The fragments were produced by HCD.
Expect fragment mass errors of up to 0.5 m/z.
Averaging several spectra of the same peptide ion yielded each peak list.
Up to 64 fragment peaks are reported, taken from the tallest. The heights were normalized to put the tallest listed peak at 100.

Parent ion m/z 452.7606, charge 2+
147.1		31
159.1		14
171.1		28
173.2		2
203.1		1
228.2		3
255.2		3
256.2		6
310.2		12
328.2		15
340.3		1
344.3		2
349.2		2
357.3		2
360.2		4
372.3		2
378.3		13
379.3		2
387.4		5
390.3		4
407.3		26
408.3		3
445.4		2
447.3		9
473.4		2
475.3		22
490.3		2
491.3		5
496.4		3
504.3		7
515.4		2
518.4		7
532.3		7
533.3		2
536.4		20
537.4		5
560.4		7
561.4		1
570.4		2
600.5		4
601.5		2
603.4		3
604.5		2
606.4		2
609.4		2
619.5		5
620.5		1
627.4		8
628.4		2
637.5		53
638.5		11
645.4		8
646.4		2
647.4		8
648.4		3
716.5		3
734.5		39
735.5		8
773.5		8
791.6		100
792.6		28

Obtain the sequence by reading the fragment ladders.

The precursor at m/z 452.7606, charge 2+, has a neutral mass of 903.507 Da.

The y series is read from the C-terminus and starts from water plus a proton (19.018):
y1 147.1: +128.1 = K/Q
y3 407.3: +260.2 = a mass that would fit E + M, or F + L/I, or L/I + M(+15.99), or P + Y
y4 536.4: +129.1 = E
y5 637.5: +101.1 = T
y6 734.5: +97.0 = P
y7 791.6: +57.1 = G
Taking the last y ion from MH+ leaves 112.9 = L/I

b series | from N-terminus | start H+ (1.007):
b2 171.1: +170.1 = a mass that would fit A + V, or G + L/I
b 645.4: +474.3 = a stretch that the mass alone does not identify
MH+ minus water minus the last b ion: 241.1 = a mass that would fit K/Q + L/I

The complement of y 407.3 lies 147.2 from b 645.4: F
The complement of y 147.1 lies 113.0 from b 645.4: L/I

Assigned peptide IGPTEFLK, theoretical mass 903.507 Da. Note that the steps do not separate L from I or K from Q.

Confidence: firm
Interpreted peaks:
791.6,y7+
637.5,y5+
734.5,y6+
147.1,y1+
171.1,b2+
792.6,y7+ 13C
407.3,y3+
536.4,y4+
310.2,y5-H2O++
638.5,y5+ 13C
735.5,y6+ 13C
627.4,b6-H2O+
645.4,b6+
773.5,y7-H2O+
518.4,y4-H2O+
619.5,y5-H2O+
537.4,y4+ 13C
390.3,y3-NH3+
716.5,y6-H2O+
408.3,y3+ 13C
628.4,b6-H2O+ 13C
646.4,b6+ 13C